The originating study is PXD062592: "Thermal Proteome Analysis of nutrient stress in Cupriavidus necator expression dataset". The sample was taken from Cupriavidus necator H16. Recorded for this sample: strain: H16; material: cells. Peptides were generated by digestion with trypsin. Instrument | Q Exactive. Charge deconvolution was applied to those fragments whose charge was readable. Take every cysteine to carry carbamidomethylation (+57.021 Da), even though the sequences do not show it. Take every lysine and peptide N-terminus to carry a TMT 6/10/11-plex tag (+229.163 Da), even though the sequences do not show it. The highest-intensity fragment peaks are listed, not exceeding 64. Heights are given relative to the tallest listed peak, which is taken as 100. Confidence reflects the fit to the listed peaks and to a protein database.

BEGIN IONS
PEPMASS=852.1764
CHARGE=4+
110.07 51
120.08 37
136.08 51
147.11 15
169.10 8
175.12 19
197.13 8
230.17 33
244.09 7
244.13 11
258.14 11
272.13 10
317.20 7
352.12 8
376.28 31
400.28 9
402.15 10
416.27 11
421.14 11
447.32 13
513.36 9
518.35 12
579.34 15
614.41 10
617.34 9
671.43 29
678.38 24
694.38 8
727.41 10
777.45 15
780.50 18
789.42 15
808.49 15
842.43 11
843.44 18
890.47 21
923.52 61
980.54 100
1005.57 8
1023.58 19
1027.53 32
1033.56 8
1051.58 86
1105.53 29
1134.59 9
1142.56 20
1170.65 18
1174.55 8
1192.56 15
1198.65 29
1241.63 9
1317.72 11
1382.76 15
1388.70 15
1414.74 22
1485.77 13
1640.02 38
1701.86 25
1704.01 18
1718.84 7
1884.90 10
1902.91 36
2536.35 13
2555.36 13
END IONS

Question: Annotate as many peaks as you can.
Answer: y1 +R 175.12; y6 617.34; y8 +TA 789.42; y9 +T 890.47; y10 +H 1027.53; y11 +D 1142.56; y12 +V 1241.63; y13 +F 1388.70; y16 +GCI 1718.84; y18 +PS 1902.91; b2 +AV 400.28; b3 +L 513.36; b4 +T 614.41; b5 +G 671.43; b6 +H 808.49; b7 +D 923.52; b8 +G 980.54; b9 +A 1051.58; b10 +F 1198.65; y18-H2O 1884.90; b9-H2O 1033.56; b12-H2O 1414.74; b13-H2O 1485.77; a6 780.50; a9 1023.58; a10 1170.65; internal AP 169.10; internal DGA 244.09; internal PSGC 402.15; imm(H) 110.07; imm(F) 120.08; whole tag 230.17

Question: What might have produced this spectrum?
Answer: AVLTGHDGAFFSAPSGCIFVDHTTASANVAR - 99%